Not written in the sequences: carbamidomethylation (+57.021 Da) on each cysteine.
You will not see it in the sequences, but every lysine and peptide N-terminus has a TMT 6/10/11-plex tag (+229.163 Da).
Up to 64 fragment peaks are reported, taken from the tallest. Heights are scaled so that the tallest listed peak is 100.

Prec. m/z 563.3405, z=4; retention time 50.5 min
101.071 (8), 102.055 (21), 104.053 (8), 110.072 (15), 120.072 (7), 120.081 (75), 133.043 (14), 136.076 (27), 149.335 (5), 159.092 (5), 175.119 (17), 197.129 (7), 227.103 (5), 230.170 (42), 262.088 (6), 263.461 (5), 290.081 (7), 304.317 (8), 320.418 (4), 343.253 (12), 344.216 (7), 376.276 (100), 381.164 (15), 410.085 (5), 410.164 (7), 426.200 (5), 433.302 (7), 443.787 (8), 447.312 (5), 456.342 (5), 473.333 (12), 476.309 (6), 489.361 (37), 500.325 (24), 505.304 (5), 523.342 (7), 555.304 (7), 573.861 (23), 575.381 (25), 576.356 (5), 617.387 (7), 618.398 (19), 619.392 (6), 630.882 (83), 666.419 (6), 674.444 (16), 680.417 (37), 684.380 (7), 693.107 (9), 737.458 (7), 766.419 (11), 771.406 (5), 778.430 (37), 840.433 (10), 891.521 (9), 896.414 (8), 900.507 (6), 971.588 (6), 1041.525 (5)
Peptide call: MKPALFNVLCEIK
Certainty: confident, 99%
Molecular formula: C95[13C]12H179N20[15N]3O24S2; Error: +3.6 ppm; Bond coverage: 9 of 12; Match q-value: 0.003
Peak annotations:
102.055: immonium E
104.053: immonium M
120.081: immonium F
133.043: immonium C(cam)
230.170: tag ion
262.088: int(CE-CO)
290.081: int(CE)
376.276: y1
443.787: b4++
489.361: y2
500.325: b5++
573.861: b6++
618.398: y3
630.882: b7++
680.417: b8++
778.430: y4
891.521: y5

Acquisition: In terms of species, the sample is from Rattus norvegicus. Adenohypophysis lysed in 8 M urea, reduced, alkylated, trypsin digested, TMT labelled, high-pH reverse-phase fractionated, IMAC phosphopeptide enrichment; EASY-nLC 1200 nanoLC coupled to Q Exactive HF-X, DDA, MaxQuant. Recorded for this sample: material: adenohypophysis; multiplexed conditions: negative control and GnRH (gonadorelin) treated. The protease here was trypsin. Fragmentation type: HCD.